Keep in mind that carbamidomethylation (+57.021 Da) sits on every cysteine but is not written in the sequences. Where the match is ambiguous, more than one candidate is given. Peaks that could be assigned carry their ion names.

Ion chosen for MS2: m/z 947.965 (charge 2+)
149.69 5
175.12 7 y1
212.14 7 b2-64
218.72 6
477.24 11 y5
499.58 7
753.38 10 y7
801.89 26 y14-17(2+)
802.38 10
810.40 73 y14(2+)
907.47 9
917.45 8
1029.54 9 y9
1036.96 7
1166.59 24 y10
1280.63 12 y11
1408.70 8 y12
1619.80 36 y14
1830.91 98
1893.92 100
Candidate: M[+15.9949]KPNQNHIYYIAGSSR, probability 99%
Modified residues: oxidation on M1
Elemental formula: C82H127N25O25S
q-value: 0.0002
Precursor neutral mass: 1893.915 Da
Order not fixed by the main ion series: M1-K2, P3-N4, I8-Y9, Y10-I11, A12-S15

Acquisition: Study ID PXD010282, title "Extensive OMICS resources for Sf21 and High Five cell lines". The study's record names Spodoptera frugiperda and Trichoplusia ni. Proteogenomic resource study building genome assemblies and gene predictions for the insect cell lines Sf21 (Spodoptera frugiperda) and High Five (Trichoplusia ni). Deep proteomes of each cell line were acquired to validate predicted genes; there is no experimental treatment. Sample conditions: strain: High Five; material: cells; extract: tryptic peptides, high pH reversed-phase prefractionated; method: MaxQuant Andromeda peak list, HCD FTMS. Protein digestion was performed with trypsin. These are deconvoluted peaks, so an ion of higher charge, the precursor included, can appear at its 1+ m/z.